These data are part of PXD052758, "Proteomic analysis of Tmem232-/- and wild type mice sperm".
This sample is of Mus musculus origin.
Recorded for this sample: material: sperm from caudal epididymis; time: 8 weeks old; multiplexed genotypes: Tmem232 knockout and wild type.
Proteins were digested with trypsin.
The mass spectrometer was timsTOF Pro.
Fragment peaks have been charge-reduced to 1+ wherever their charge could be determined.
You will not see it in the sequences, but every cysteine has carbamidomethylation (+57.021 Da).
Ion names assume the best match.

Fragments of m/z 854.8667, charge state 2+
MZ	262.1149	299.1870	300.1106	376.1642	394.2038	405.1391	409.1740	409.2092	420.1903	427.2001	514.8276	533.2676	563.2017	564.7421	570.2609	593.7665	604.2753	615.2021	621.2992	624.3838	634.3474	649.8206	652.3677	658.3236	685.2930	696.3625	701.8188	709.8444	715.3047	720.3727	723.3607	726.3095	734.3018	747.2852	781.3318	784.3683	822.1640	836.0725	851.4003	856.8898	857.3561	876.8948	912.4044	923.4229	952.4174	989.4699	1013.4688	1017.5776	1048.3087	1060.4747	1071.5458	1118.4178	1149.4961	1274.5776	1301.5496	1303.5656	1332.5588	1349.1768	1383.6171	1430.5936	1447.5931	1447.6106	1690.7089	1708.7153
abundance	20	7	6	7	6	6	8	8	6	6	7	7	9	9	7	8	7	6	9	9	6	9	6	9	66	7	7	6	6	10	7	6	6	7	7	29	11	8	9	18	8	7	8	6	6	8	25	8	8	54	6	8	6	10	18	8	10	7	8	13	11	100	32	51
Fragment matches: 262.1149 (b2) | 564.7421 (y9^2) | 621.2992 (y5-CH4SO) | 685.2930 (y5) | 715.3047 (y12-H2O^2) | 781.3318 (y13^2) | 784.3683 (y6) | 1013.4688 (y8) | 1383.6171 (y12-CH4SO) | 1430.5936 (y12-NH3) | 1447.6106 (y12) | 1708.7153 (prec)
Candidates:
  FNFN(deam)GDTQVEM(ox)SFR (65%)
  another sequence or form (35%)